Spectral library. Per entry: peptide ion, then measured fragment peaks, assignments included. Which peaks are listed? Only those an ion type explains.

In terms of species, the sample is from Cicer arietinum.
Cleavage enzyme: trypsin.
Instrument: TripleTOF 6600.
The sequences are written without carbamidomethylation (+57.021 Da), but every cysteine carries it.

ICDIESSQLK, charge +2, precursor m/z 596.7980
129.1012 <0.05> "y1-H2O";
130.0877 <0.05> "y1-NH3";
147.1129 <0.10> "y1";
246.1277 <0.10> "a2";
274.1238 <0.32> "b2";
276.0652 <0.22> "int CD";
358.1638 <0.07> "int DIE";
371.2295 <0.05> "y3-NH3";
388.2574 <0.07> "y3";
389.1516 <0.54> "b3";
416.2160 <0.07> "int SSQL";
475.2843 <0.15> "y4";
502.2349 <0.05> "b4";
562.3218 <0.48> "y5";
673.3480 <0.10> "y6-H2O";
691.3590 <0.63> "y6";
804.4535 <0.56> "y7";
919.4730 <1.00> "y8";
933.4020 <0.07> "b8";
1079.5078 <0.90> "y9"
How sure: 99%

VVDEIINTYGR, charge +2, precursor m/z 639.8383
171.1497 <0.51> "a2";
175.1172 <0.05> "y1";
199.1441 <0.20> "b2";
217.0826 <0.05> "int DE-CO";
228.1323 <0.02> "int IN";
245.0776 <0.16> "int DE";
314.1710 <0.15> "b3";
344.1455 <0.10> "int VDE";
358.1612 <0.14> "int DEI";
378.1812 <0.02> "y3-NH3";
395.2072 <0.07> "y3";
415.2172 <0.05> "a4";
443.2122 <0.16> "b4";
457.2303 <0.09> "int VDEI";
496.2501 <0.13> "y4";
528.2993 <0.05> "a5";
556.2941 <0.06> "b5";
592.2831 <0.03> "y5-H2O";
593.2616 <0.03> "y5-NH3";
610.2953 <0.32> "y5";
706.3461 <0.04> "y6-NH3";
723.3766 <0.59> "y6";
819.4439 <0.02> "y7-NH3";
836.4631 <0.40> "y7";
947.4882 <0.05> "y8-H2O";
965.4995 <0.27> "y8";
1062.5292 <0.12> "y9-H2O";
1063.5150 <0.03> "y9-NH3";
1080.5312 <1.00> "y9";
1179.5980 <0.11> "y10"
How sure: 99%

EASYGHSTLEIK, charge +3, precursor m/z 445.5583
110.0712 <0.12> "immonium H";
129.1007 <0.07> "y1-H2O";
130.0878 <0.07> "y1-NH3";
136.0755 <0.40> "immonium Y";
147.1134 <0.18> "y1";
173.0925 <0.11> "a2";
183.0773 <0.26> "b2-H2O";
195.0878 <0.08> "int GH";
242.1842 <0.07> "y2-H2O";
260.1951 <0.42> "y2";
270.1081 <0.12> "b3-H2O";
371.2274 <0.06> "y3-H2O";
389.2419 <0.06> "y3";
439.5565 <0.06> "p-H2O+++";
502.3258 <0.11> "y4";
603.3690 <0.06> "y5";
690.4053 <0.35> "y6";
827.4617 <0.07> "y7";
866.4731 <0.14> "y8-H2O";
884.4832 <1.00> "y8";
1047.5477 <0.49> "y9";
1134.5801 <0.68> "y10";
1205.6145 <0.06> "y11"
How sure: 99%

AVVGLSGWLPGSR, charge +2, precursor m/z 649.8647
143.1185 <0.20> "a2";
270.1812 <0.07> "b3";
299.2090 <0.07> "a4";
327.2009 <0.13> "b4";
399.2000 <0.20> "y4-NH3";
416.2243 <0.60> "y4";
440.2882 <0.07> "b5";
529.3078 <0.10> "y5";
566.3245 <0.07> "b7-H2O";
715.3831 <0.27> "y6";
772.4099 <0.50> "y7";
859.4428 <1.00> "y8";
972.5182 <0.18> "y9";
1029.5457 <0.73> "y10";
1128.6078 <0.30> "y11"
How sure: 99%

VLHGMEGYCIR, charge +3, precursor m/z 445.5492
110.0692 <0.10> "immonium H";
133.0441 <0.16> "immonium C(cam)";
136.0753 <0.53> "immonium Y";
251.1504 <0.16> "int LH";
288.2012 <0.32> "y2";
362.6792 <0.08> "b7++";
431.2070 <0.09> "y3-NH3";
448.2321 <1.00> "y3";
611.2971 <0.26> "y4";
668.3099 <0.53> "y5";
706.3210 <0.08> "b7-H2O";
724.3406 <0.58> "b7";
779.3464 <0.10> "y6-H2O";
797.3663 <0.13> "y6";
859.4145 <0.14> "a8";
887.3984 <0.10> "b8"
How sure: 99%